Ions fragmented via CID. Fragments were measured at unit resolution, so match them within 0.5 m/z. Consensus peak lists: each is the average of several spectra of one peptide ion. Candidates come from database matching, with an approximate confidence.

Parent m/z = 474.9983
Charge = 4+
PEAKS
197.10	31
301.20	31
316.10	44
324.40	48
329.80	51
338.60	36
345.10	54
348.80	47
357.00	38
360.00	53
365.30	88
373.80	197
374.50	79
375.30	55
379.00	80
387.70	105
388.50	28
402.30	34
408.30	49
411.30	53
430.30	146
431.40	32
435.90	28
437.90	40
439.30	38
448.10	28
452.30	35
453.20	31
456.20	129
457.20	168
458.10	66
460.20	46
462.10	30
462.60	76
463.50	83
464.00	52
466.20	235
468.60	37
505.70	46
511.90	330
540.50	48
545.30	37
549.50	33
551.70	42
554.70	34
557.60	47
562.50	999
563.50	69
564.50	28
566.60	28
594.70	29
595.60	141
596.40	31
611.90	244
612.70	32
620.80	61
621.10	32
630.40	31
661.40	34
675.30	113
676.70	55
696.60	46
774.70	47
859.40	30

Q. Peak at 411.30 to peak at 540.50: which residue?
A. That is a gap of 129.20, so it matches glutamate (E) (residue mass 129.04).

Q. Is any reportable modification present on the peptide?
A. Negative.

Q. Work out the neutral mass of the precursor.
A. 1895.964 Da, from (m/z − 1.00728) × 4.

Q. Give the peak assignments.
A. 411.30 [y3+ +VHR], 540.50 [y4+ +E], 430.30 [y7++ +YGV], 562.50 [y9++ +TY], 611.90 [y10++ +V], 595.60 [y15+++], 365.30 [b3+ +LNH], 675.30 [b6+ +PNV], 387.70 [b7++ +V], 511.90 [y8++ or y13+++]

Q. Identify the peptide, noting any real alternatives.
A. LNHPNVVTYYGVEVHR
ID confidence: 0.99